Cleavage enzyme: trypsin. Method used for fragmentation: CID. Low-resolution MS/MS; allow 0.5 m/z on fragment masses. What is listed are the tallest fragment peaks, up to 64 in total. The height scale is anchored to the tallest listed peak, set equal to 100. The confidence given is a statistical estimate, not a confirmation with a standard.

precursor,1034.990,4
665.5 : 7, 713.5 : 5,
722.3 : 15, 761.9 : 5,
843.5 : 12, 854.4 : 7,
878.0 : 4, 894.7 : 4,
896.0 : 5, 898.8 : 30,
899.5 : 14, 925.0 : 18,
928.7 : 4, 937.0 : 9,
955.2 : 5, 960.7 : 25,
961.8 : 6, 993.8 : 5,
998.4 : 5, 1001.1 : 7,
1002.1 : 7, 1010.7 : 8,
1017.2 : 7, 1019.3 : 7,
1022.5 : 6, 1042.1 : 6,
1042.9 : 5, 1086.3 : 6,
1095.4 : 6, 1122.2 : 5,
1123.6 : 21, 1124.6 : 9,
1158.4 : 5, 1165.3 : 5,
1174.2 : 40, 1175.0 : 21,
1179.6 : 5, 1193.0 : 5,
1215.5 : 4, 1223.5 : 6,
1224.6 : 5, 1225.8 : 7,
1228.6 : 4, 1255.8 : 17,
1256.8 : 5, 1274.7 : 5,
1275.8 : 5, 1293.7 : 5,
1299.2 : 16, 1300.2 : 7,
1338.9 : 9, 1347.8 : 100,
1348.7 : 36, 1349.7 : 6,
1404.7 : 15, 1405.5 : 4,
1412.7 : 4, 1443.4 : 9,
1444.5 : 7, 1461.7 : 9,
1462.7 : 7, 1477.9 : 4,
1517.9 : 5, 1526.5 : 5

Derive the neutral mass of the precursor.
Evaluating 4 × (m/z − 1.00728) gives 4135.931 Da.

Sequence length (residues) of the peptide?
It contains 34 residues.

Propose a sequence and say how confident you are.
SPKPEEWTMENNPSYTYYAYYMYANITVLNSLRK
Certainty: 99%

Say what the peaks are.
{"b12++": 722.3, "y14++": 843.5, "b7+": 854.4, "y22+++": 898.8, "y15++": 925.0, "y23+++": 937.0, "y16++": 960.7, "y17++": 1042.1, "y18++": 1123.6, "y19++": 1174.2, "b10+": 1215.5, "y11+": 1228.6, "y20++": 1255.8, "y21++ or b21-H2O++": 1299.2, "y22-H2O++": 1338.9, "y22++": 1347.8, "y23++": 1404.7, "b12+": 1443.4, "b12+ M+1": 1444.5, "y24++": 1461.7, "y25++": 1526.5}

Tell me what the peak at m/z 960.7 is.
Ion y16++ is the peak at m/z 960.7: the last 16 residues (AYYMYANITVLNSLRK), charge 2+.

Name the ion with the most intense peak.
That peak, m/z 1347.8, is y22++: the last 22 residues (PSYTYYAYYMYANITVLNSLRK), charge 2+.

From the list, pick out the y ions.
y11, y14, y15, y16, y17, y18, y19, y20, y22, y23, y24 and y25.

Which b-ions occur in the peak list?
b7, b10 and b12.